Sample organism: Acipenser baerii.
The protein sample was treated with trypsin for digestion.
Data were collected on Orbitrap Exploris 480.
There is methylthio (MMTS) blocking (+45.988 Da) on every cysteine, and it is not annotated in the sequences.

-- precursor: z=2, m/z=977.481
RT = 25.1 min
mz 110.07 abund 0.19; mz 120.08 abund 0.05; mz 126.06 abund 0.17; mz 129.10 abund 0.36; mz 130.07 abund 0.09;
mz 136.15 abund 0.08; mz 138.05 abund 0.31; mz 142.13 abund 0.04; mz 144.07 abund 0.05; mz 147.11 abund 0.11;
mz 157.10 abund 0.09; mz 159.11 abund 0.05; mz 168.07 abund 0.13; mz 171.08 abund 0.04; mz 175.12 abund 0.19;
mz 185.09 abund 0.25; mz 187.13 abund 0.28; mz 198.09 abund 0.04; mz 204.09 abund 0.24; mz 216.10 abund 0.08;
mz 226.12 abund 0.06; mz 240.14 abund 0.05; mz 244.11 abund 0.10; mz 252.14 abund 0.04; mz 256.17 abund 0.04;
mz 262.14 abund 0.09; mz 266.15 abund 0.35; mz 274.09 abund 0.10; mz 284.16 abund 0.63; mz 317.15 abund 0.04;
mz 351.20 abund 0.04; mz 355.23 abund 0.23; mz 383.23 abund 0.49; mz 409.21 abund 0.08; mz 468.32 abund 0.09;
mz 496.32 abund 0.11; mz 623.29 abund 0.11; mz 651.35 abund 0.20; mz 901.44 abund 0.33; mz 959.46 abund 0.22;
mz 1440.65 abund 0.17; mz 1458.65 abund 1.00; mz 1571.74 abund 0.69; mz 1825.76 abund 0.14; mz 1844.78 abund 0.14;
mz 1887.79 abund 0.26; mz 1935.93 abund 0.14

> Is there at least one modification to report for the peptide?
The answer is no.

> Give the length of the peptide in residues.
18 amino acid residues.

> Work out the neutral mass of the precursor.
Using (m/z − 1.00728) × 2, the mass is 1952.947 Da.

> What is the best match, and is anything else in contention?
PSVVLGQEQDSYGGKFDK 0.99

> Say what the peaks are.
120.08,imm F
147.11,y1
157.10,a2
185.09,b2
256.17,a3
262.14,y2
266.15,b3-H2O
284.16,b3
355.23,a4
383.23,b4
409.21,y3
468.32,a5
496.32,b5
651.35,y6
901.44,y8
1440.65,y13-H2O
1458.65,y13
1571.74,y14

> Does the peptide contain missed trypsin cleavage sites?
The chain stayed uncut after K15, which makes 1.

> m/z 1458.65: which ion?
m/z 1458.65 = y13; the last 13 residues (GQEQDSYGGKFDK), charge 1+.